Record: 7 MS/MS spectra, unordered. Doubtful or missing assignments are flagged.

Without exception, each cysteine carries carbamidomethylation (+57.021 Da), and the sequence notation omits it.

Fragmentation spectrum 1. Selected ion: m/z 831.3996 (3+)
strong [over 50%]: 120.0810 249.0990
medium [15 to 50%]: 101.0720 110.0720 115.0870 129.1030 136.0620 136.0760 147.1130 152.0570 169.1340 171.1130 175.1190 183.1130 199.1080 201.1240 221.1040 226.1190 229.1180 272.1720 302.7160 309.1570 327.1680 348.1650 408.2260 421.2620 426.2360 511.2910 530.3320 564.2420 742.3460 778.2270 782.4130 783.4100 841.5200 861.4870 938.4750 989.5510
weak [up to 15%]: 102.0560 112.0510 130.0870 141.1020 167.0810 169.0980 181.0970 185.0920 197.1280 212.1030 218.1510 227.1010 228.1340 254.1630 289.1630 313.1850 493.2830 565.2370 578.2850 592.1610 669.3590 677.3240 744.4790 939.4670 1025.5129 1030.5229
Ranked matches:
  EVPQTVPS[Phospho]PDDADAFPTLGAAIAK via the M+2 peak (0.40)
  EVPQT[Phospho]VPSPDDADAFPTLGAAIAK via the M+2 peak (0.15)
These differ only in where the modification sits.
Marked peaks for the first candidate: 147.1130 y1, 218.1510 y2, 530.3320 y6, 841.5200 y9, 421.2620 y9++, 229.1180 b2, 129.1030 y1-H2O, 130.0870 y1-NH3, 102.0560 a1, 201.1240 a2, 309.1570 int(PQT-H2O), 327.1680 int(PQT), 426.2360 int(VPQT), 511.2910 int(PTLGAA), 101.0720 immonium Q, 120.0810 immonium F

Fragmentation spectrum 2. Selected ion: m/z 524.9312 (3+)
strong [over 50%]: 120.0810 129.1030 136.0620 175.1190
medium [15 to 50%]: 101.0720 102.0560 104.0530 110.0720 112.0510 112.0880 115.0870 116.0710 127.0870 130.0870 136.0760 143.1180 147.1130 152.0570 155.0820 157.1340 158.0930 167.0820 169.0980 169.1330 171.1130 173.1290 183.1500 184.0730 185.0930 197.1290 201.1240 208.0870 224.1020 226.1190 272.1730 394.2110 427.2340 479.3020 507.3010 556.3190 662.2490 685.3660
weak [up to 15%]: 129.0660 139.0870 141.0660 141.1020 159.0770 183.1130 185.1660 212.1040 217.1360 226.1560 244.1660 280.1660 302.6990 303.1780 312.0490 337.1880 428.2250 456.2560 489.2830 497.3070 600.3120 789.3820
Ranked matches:
  PPTS[Phospho]AQLIEGPVQR (0.20)
  PPT[Phospho]SAQLIEGPVQR (0.15)
These differ only in where the modification sits.
Marked peaks for the first candidate: 175.1190 y1, 303.1780 y2, 556.3190 y5, 685.3660 y6, 662.2490 b6, 158.0930 y1-NH3, 101.0720 immonium Q, 102.0560 immonium E, 112.0880 immonium R-NH3

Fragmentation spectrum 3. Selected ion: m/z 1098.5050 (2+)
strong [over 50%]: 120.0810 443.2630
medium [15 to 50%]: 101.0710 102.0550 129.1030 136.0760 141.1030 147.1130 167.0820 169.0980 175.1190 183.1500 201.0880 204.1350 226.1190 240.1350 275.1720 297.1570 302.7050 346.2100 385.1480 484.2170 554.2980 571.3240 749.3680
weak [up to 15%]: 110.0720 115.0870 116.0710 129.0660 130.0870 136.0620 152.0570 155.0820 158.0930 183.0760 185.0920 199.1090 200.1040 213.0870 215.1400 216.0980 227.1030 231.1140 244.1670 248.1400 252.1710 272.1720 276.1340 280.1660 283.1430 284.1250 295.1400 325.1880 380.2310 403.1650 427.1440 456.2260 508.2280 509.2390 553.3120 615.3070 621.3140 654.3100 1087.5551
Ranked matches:
  QFGSVS[Phospho]SVN[Deamidated]SFSGFLQPAAGK (0.55)
  QFGSVSSVNSFS[Phospho]GFLQPAAGK via the M+1 peak (0.15)
  QFGSVSSVNS[Phospho]FSGFLQPAAGK via the M+1 peak (0.05)
  QFGSVS[Phospho]SVNSFSGFLQPAAGK via the M+1 peak (0.05)
Protein: F-box domain-containing protein (NCU06688, Q1K747) | Protein's organism: Neurospora crassa
Marked peaks for the first candidate: 147.1130 y1, 204.1350 y2, 275.1720 y3, 346.2100 y4, 443.2630 y5, 571.3240 y6, 276.1340 b2, 129.1030 y1-H2O, 130.0870 y1-NH3, 554.2980 y6-NH3, 403.1650 b4-NH3, 101.0710 a1, 248.1400 a2, 200.1040 int(AAG), 240.1350 int(PAA), 297.1570 int(QPA), 120.0810 immonium F

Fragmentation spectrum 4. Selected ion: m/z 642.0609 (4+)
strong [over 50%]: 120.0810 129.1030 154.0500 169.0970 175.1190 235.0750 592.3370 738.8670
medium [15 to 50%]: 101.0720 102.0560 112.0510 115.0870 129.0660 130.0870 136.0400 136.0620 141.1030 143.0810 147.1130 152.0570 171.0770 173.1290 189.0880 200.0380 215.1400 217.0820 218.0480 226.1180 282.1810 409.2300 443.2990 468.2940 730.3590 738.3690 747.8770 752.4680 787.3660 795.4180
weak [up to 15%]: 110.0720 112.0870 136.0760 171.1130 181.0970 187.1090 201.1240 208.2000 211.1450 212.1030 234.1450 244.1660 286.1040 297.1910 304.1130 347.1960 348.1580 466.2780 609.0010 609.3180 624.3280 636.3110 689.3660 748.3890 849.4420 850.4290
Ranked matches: no peptide assigned

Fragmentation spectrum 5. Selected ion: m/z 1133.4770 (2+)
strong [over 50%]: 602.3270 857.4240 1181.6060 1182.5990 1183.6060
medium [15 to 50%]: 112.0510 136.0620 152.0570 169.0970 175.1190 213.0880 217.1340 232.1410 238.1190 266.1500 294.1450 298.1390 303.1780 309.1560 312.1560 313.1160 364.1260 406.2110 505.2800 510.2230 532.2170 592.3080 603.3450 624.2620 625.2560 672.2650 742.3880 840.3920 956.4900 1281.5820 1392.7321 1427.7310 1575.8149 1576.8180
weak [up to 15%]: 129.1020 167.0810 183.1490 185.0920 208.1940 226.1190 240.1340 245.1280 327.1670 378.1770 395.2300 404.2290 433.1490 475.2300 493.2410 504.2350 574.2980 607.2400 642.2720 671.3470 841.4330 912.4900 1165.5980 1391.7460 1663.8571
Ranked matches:
  ETVDT[Phospho]NPFPSSAVAS[Phospho]PTTAGR via the M+1 peak (0.70)
  ET[Phospho]VDTNPFPSSAVAS[Phospho]PTTAGR via the M+1 peak (0.20)
These differ only in where the modification sits.
Protein: GYF domain-containing protein (NCU09657, Q7S266) | Protein's organism: Neurospora crassa
Marked peaks for the first candidate: 175.1190 y1, 232.1410 y2, 303.1780 y3, 404.2290 y4, 505.2800 y5, 602.3270 y6, 1281.5820 y13, 671.3470 y7-H3PO4, 742.3880 y8-H3PO4, 912.4900 y10-H3PO4, 1183.6060 y13-H3PO4, 592.3080 y13-H3PO4++, 1427.7310 y15-H3PO4, 213.0880 b2-H2O, 312.1560 b3-H2O, 642.2720 b6-H3PO4

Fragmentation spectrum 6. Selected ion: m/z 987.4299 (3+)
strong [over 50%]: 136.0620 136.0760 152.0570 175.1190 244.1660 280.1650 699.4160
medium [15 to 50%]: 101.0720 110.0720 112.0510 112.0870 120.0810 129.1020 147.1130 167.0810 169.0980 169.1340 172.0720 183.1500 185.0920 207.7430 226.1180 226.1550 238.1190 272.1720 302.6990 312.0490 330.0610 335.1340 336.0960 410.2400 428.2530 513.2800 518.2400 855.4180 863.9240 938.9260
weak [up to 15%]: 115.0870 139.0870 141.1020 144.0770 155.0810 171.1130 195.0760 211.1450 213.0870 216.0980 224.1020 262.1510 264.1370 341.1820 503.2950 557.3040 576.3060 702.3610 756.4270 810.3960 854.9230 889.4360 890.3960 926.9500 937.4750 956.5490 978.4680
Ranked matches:
  NGYPAS[Phospho]PIQGS[Phospho]PPSYSSQSHSAGLPSPK via the M+2 peak (0.60)
  NGYPAS[Phospho]PIQGSPPSYSSQS[Phospho]HSAGLPSPK via the M+2 peak (0.05)
  NGYPAS[Phospho]PIQGSPPSYSS[Phospho]QSHSAGLPSPK via the M+2 peak (0.05)
  NGYPAS[Phospho]PIQGSPPSYS[Phospho]SQSHSAGLPSPK via the M+2 peak (0.05)
These differ only in where the modification sits.
Marked peaks for the first candidate: 147.1130 y1, 244.1660 y2, 428.2530 y4, 756.4270 y8, 863.9240 y17++, 172.0720 b2, 335.1340 b3, 129.1020 y1-H2O, 226.1550 y2-H2O, 410.2400 y4-H2O, 854.9230 y17-H2O++, 855.4180 y17-NH3++, 926.9500 y19-H3PO4++, 144.0770 a2, 216.0980 int(SAG), 336.0960 int(PAS[Phospho]), 101.0720 immonium Q, 110.0720 immonium H, 136.0760 immonium Y

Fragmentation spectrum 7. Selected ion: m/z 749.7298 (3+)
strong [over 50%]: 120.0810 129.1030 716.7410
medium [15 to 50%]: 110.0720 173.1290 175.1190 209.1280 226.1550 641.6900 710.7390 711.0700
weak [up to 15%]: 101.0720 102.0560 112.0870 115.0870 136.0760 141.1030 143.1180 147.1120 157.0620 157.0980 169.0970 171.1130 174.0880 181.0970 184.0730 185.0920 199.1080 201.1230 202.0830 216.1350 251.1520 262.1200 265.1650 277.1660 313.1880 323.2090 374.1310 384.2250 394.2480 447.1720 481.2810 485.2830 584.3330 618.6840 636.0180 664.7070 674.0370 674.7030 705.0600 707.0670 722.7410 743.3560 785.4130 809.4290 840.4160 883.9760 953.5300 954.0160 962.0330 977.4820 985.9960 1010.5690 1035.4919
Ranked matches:
  KPSVS[Phospho]SVGTRPSIGATRPVGGR via the M+1 peak (0.35)
  KPSVSS[Phospho]VGTRPSIGATRPVGGR via the M+1 peak (0.25)
  KPSVSSVGT[Phospho]RPSIGATRPVGGR via the M+1 peak (0.15)
  KPS[Phospho]VSSVGTRPSIGATRPVGGR via the M+1 peak (0.05)
These differ only in where the modification sits.
Marked peaks for the first candidate: 175.1190 y1, 485.2830 y5, 584.3330 y12++, 226.1550 b2, 313.1880 b3, 157.0980 b3++, 962.0330 y20-H3PO4++, 209.1280 b2-NH3, 394.2480 b4-H2O, 481.2810 b5-H3PO4, 716.7410 precursor-H3PO4+++, 112.0870 immonium R-NH3

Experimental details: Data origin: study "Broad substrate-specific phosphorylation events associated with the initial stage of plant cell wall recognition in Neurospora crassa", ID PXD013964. Taxon: Neurospora crassa. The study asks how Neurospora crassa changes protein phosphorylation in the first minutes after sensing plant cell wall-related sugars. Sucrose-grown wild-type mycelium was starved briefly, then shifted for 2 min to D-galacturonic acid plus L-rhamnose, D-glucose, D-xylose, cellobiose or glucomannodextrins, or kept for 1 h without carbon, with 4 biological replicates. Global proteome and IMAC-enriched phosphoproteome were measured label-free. Protease used: trypsin. The mass spectrometer was Q Exactive.